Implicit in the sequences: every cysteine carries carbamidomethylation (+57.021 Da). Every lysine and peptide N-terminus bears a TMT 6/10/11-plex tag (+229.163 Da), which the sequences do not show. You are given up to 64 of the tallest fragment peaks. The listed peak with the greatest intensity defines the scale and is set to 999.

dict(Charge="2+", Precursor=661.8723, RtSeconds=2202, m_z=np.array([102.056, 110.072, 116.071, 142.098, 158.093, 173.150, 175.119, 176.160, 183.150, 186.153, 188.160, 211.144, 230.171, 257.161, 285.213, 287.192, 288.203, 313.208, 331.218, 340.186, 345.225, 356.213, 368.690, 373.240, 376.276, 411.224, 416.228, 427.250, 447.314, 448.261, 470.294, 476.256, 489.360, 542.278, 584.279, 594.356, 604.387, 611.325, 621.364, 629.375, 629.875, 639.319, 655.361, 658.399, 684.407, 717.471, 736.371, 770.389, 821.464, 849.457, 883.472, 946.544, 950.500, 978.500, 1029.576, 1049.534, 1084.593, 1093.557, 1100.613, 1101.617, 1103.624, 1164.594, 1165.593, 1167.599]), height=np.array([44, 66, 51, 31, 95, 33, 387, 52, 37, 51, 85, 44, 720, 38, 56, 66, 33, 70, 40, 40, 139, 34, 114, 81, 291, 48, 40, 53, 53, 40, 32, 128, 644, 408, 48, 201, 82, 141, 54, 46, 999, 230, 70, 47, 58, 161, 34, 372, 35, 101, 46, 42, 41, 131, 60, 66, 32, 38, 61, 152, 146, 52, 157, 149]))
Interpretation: M(+15.99)NDLDLK
Conf.: 98%
Also possible: nothing close
PTMs: oxidation on M1
Precursor mass error: -1.3 ppm
Matched intensity: 49%
Bonds covered: 5 of 6
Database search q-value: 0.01
Taxon: Mus musculus
Precursor neutral mass: 1321.730 Da
Order not fixed by the main ion series: N2-D3
Interpreted peaks:
629.875  parent-CH4SO^2
230.171  whole tag
489.360  y2
542.278  b3-CH4SO
770.389  b5-CH4SO
376.276  y1
717.471  y4
604.387  y3
655.361  b4-CH4SO
427.250  b2-CH4SO
883.472  b6-CH4SO
946.544  y6

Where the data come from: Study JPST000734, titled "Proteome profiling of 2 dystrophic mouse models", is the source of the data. The sample was obtained from Mus musculus. The sample: strain: C57BL/6 background; material: tibialis anterior muscle; health: mixed: healthy and Duchenne muscular dystrophy models; time: 16 weeks of age; multiplexed genotypes: wild type, mdx, mdx52 (3 mice each); fraction: IEF fraction 33. Digested with trypsin. MS instrument: Q Exactive | fragmentation: HCD.